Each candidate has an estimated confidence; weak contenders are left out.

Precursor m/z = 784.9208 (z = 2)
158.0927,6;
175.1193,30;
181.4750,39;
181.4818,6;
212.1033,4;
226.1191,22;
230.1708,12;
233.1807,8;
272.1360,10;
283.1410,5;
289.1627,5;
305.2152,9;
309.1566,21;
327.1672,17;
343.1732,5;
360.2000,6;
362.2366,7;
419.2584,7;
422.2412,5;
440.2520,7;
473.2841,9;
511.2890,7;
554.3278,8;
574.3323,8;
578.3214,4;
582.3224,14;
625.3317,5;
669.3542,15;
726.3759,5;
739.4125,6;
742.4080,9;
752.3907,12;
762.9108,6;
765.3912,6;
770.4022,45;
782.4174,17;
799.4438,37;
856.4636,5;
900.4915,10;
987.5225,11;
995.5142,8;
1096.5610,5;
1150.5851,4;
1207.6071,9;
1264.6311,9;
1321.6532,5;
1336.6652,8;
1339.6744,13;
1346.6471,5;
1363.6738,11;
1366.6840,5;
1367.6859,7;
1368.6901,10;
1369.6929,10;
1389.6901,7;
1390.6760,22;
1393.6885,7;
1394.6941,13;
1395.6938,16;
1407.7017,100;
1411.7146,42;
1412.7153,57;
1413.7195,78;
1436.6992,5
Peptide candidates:
#1 (tmtpro)-GGYSTPQTLANR (0.99)
Theoretical neutral mass: 1567.8279 Da
Explained intensity: 39%
Cleavages seen: 10 of 11
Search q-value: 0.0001
Observed mass: 1567.827 Da
Fragment assignments:
175.12 → y1
289.16 → y2
360.20 → y3
473.28 → y4
574.33 → y5
799.44 → y7
900.49 → y8
987.52 → y9
1150.59 → y10
1207.61 → y11
362.24 → b1
419.26 → b2
582.32 → b3
669.35 → b4
770.40 → b5
995.51 → b7
1096.56 → b8
158.09 → y1-NH3
272.14 → y2-NH3
343.17 → y3-NH3
782.42 → y7-NH3
752.39 → b5-H2O
554.33 → a3
742.41 → a5
309.16 → internal TPQ-H2O
327.17 → internal TPQ
440.25 → internal PQTL
511.29 → internal PQTLA
625.33 → internal PQTLAN
305.22 → intact tag

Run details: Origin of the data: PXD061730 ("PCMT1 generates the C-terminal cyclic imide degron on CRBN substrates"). The study covers Homo sapiens and Mus musculus. For digestion, trypsin was used. Instrument: Orbitrap Eclipse; fragmentation: HCD.